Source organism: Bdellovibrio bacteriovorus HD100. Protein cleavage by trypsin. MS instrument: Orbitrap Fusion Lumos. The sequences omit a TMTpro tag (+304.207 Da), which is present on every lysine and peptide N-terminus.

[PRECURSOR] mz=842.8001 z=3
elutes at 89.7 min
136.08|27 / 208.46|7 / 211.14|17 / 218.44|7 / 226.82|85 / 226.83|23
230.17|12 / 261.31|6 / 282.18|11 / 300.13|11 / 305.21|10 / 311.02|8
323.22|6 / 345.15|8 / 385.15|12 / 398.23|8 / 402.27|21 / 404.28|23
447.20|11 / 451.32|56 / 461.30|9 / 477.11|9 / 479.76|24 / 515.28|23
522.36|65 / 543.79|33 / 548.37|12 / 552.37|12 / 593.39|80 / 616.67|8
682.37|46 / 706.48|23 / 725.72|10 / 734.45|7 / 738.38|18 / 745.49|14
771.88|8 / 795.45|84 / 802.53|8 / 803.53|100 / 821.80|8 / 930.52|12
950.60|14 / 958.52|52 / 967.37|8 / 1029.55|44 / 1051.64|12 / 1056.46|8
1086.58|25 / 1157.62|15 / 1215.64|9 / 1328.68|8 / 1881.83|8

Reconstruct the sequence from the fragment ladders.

With a charge of 3+, the precursor at m/z 842.8001 amounts to 2525.378 Da as a neutral molecule.

Starting from water plus a proton (19.018), the y series reads from the C-terminus:
y1 451.32: +432.30 = K(+304.21)
y2 522.36: +71.04 = A
y3 593.39: +71.03 = A
y4 706.48: +113.09 = L/I
y5 803.53: +97.05 = P
y6 950.60: +147.07 = F
y7 1051.64: +101.04 = T
From: last y ion; to: whole peptide (MH+); difference: 1474.75 = a stretch of undetermined residues

b ions, from the N-terminus, starting at a proton (1.007):
b1 404.28: +403.27 = V with the terminal +304.21
b3 682.37: +278.09 = a gap that fits D + Y, or F + M, or M + M(+15.99) (order open)
b4 795.45: +113.08 = L/I
b5 958.52: +163.07 = Y
b6 1029.55: +71.03 = A
b7 1086.58: +57.03 = G
b8 1157.62: +71.04 = A
b10 1328.68: +171.06 = a gap that fits G + N (order open)

Across the two ladders, b 1328.68 to the complement of y 1051.64: 147.07 = F

Result: V<gap 278.09>LYAGA<gap 171.06>FTFPLAAK, incomplete where a mass is shown. Each L may be isoleucine.

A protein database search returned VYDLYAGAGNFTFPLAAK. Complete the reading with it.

278.09: YD, 278.090 by calculation
171.06: GN, 171.064 by calculation
Peptide mass: 2525.382 Da (calculated).

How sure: 99%
Peak annotations:
136.08,immonium Y
211.14,PL internal
282.18,PLA internal
300.13,GAGN internal
305.21,cleaved tag
402.27,y5++
404.28,b1+
451.32,y1+
522.36,y2+
593.39,y3+
682.37,b3+
706.48,y4+
795.45,b4+
803.53,y5+
930.52,a5+
950.60,y6+
958.52,b5+
1029.55,b6+
1051.64,y7+
1086.58,b7+
1157.62,b8+
1328.68,b10+